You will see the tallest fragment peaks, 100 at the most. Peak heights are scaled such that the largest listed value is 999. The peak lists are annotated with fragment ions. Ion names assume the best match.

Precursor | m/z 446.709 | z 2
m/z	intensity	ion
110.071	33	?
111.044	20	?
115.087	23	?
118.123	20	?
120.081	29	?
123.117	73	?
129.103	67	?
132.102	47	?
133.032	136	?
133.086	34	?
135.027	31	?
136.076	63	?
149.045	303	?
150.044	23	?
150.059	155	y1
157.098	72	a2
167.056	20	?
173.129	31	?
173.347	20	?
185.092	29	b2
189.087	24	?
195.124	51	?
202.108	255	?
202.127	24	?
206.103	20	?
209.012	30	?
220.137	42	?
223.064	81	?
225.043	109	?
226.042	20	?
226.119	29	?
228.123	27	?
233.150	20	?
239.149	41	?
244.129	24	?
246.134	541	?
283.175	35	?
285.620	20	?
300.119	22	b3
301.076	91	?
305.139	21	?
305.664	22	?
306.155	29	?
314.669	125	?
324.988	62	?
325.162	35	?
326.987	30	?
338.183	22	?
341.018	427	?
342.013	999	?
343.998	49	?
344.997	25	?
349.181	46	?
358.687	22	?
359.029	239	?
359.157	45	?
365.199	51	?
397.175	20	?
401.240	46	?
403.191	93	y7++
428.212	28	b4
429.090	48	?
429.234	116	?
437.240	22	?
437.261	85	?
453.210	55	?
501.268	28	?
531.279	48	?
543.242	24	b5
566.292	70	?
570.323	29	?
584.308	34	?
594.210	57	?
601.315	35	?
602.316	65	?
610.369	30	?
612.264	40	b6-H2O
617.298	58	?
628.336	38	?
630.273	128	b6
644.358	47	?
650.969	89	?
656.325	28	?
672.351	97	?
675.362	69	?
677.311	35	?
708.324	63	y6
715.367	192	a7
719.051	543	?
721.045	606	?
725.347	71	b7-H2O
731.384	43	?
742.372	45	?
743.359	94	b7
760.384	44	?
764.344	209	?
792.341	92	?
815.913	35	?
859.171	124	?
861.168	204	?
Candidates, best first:
1) SPDKDSIM | probable
Modified residues: none | Molecular formula: C36H61N9O15S | Calculated monoisotopic mass: 891.4008 Da | Backbone bonds with an ion: 7 of 7 | From protein: Integrator complex subunit 3 (INTS3, Q68E01) | Residues: 404-411 | Order not shown by the fragments: none

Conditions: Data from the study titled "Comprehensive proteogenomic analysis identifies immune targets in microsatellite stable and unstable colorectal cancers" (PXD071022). Organism of origin: Homo sapiens. The sample: material: primary tumor tissue (large intestine); clinical group: colorectal adenocarcinoma; extract: HLA class I peptides (W6/32 immunoprecipitation). Digestion protocol: none (no protease). MS used: Orbitrap Ascend.